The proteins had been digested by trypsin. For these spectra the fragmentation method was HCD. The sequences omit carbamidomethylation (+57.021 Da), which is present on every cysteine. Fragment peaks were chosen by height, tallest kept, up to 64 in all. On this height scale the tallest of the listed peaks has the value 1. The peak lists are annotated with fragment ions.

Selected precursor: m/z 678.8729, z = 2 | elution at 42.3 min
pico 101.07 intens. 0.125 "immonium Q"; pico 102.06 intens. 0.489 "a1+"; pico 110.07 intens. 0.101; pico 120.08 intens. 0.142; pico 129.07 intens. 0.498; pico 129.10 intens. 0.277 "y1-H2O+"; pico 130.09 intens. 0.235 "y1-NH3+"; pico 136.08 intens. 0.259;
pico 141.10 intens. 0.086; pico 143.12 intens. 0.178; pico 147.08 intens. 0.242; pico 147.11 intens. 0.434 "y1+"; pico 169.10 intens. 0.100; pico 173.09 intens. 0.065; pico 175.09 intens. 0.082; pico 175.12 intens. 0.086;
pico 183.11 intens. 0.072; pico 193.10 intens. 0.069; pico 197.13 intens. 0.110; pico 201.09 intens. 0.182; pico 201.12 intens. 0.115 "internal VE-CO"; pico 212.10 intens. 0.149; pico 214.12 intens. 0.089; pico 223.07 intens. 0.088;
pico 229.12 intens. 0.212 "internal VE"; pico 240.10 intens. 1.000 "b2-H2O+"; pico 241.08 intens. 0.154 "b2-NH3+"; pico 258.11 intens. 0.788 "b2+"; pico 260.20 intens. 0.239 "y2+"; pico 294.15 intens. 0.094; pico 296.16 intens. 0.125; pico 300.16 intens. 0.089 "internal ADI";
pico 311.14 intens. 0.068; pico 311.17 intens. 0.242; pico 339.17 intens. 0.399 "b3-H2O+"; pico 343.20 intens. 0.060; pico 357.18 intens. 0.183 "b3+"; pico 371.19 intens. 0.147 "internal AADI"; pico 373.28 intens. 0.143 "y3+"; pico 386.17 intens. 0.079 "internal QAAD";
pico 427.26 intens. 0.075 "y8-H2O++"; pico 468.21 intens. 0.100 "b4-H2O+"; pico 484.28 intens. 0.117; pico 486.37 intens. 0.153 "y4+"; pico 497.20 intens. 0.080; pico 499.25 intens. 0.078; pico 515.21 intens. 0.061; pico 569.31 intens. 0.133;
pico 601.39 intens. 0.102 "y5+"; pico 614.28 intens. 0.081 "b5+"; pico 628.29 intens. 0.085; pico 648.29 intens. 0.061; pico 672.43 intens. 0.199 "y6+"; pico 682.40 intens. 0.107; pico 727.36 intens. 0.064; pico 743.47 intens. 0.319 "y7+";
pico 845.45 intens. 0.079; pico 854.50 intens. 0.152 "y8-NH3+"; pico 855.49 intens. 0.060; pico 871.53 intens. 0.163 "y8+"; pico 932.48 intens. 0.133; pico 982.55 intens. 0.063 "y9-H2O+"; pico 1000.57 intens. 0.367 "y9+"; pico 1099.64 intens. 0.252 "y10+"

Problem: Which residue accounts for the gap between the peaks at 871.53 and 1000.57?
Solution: For a gap of 129.04, the match is glutamate (E), with residue mass 129.04.

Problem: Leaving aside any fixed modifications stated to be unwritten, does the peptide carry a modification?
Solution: No, none.

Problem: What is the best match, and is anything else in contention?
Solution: {"EQVEQAADIIIK": "very strong"}